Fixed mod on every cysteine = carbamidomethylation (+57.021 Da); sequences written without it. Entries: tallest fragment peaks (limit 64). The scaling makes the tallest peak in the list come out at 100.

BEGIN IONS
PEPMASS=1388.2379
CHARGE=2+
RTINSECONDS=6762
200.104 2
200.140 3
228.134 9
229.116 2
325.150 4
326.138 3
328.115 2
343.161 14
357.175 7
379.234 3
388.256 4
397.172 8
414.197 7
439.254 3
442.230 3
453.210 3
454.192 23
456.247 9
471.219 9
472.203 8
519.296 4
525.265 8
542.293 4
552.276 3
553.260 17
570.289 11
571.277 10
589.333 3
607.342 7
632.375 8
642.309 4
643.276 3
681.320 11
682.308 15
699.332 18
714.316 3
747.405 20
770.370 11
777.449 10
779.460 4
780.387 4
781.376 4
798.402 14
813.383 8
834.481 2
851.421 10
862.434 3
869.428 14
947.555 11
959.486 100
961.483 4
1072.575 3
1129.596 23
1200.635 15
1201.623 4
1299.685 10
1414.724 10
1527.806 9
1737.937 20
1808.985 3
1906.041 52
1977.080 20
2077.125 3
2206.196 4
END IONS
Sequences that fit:
  QVDAGVEVAPAPVLDVAGLPNDLM[+15.9949]AAVK (very low, 25%)
  QVDAGVEVAPAP[+15.9949]VLDVAGLPNDLMAAVK (very low, 20%)
  QVDAGVEVAPAPVLDVAGLP[+15.9949]NDLMAAVK (very low, 20%)
  QVDAGVEVAP[+15.9949]APVLDVAGLPNDLMAAVK (very low, 20%)
Protein: GNAT family N-acetyltransferase (BHS09_33615, A0AAE6G5Z0) | Location: 5-32 | Measured neutral mass: 2774.461 Da
Peak labels, taking the likeliest candidate: 388.256 [y4]; 2077.125 [y21]; 2206.196 [y22 +E]; 228.134 [b2 +QV]; 343.161 [b3 +D]; 414.197 [b4 +A]; 471.219 [b5 +G]; 570.289 [b6 +V]; 699.332 [b7 +E]; 798.402 [b8 +V]; 869.428 [b9 +A]; 325.150 [b3-H2O]; 326.138 [b3-NH3]; 397.172 [b4-NH3]; 453.210 [b5-H2O]; 454.192 [b5-NH3]; 552.276 [b6-H2O]; 553.260 [b6-NH3]; 681.320 [b7-H2O]; 682.308 [b7-NH3]; 780.387 [b8-H2O]; 781.376 [b8-NH3]; 851.421 [b9-H2O]; 200.140 [a2]; 542.293 [a6]; 357.175 [int(AGVE)]

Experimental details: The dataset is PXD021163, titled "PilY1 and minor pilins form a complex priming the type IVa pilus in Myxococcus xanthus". The sample was prepared from Myxococcus xanthus DK 1622. The sample: strain: DK1622 derivative. Protease used: trypsin. Instrument: Q Exactive.